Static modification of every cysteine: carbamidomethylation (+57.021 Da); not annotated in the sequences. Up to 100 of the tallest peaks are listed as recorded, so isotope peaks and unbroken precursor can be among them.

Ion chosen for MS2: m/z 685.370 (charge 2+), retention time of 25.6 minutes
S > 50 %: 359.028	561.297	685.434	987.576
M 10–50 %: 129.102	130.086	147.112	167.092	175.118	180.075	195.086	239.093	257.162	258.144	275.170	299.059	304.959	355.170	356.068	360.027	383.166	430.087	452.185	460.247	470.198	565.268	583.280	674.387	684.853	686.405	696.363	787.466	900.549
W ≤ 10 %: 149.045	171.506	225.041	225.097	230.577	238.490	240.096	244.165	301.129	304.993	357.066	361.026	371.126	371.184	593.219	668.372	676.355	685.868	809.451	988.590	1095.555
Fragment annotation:
| m/z | ion |
|---|---|
| 129.102 | y1-H2O |
| 130.086 | y1-NH3 |
| 147.112 | y1 |
| 167.092 | int GH-CO |
| 195.086 | int GH |
| 225.097 | int HS |
| 257.162 | y2-H2O |
| 258.144 | y2-NH3 |
| 275.170 | y2 |
| 355.170 | a4 |
| 383.166 | b4 |
| 452.185 | b5-H2O |
| 460.247 | y4 |
| 470.198 | b5 |
| 561.297 | y5 |
| 565.268 | b6-H2O |
| 583.280 | b6 |
| 668.372 | a7 |
| 674.387 | y6 |
| 696.363 | b7 |
| 787.466 | y7 |
| 809.451 | b8 |
| 900.549 | y8 |
| 987.576 | y9 |
Peptide: STGHSILITGQQK
ID confidence: 99%
Next best: none found
Elemental formula: C58H100N18O20; From protein: Zinc finger MYM-type protein 5 (Zmym5, Q3U2E2); Residues: 358-370; Taxon: Mus musculus; Precursor neutral mass: 1368.725 Da; Order not shown by the fragments: S1-H4, G10-Q11

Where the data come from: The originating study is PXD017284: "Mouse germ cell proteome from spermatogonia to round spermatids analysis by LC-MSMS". Sample origin: Mus musculus. Sample details: material: male germ cells; fraction: fraction 4. The digestion used trypsin. Instrument used: Q Exactive HF. Fragmentation used: HCD.